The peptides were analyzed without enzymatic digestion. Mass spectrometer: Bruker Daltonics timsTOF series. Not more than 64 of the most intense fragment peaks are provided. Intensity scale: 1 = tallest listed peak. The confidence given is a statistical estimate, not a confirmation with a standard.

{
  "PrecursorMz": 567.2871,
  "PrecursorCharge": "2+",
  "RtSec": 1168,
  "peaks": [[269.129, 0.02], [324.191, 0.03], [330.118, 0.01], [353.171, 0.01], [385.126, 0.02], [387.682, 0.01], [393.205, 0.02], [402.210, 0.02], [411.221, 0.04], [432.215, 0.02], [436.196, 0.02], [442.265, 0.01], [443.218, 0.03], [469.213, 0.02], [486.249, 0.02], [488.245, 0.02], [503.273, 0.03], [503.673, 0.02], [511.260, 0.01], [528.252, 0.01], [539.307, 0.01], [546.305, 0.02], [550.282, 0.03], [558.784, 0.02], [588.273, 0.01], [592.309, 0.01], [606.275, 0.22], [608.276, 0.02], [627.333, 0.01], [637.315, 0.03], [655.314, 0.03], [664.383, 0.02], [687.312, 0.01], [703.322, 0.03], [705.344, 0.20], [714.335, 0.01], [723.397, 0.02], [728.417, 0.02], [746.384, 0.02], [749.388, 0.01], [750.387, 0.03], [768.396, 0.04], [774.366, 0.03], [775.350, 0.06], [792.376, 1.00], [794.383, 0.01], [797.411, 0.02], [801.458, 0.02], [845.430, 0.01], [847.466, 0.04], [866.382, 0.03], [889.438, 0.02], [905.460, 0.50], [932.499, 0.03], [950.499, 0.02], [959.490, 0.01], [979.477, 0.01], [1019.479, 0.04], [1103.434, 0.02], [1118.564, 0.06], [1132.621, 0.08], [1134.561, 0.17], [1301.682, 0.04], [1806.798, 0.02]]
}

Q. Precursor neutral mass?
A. Neutral mass: 1132.560 Da; formula: (m/z − 1.00728) × 2.

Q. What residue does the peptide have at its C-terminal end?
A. Histidine (H).

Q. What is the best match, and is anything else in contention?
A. EVISVYRMH
How sure: very high, 99%
Next best: none found

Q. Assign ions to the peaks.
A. 324.191 [b3-H2O], 353.171 [y5(2+)], 387.682 [y6-H2O(2+)], 411.221 [b4-H2O], 443.218 [y3], 550.282 [int(VYRM)], 558.784 [parent-NH3(2+)], 588.273 [y4-H2O], 606.275 [y4], 705.344 [y5], 774.366 [y6-H2O], 775.350 [y6-NH3], 792.376 [y6], 847.466 [b7], 905.460 [y7]

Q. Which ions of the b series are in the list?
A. b7.

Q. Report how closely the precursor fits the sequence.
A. The error is -9.0 ppm, given a calculated m/z of 567.2922.

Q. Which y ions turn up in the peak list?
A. y3, y4, y5, y6 and y7.

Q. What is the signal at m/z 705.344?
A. Ion y5 is the peak at m/z 705.344: the last 5 residues (VYRMH), charge 1+.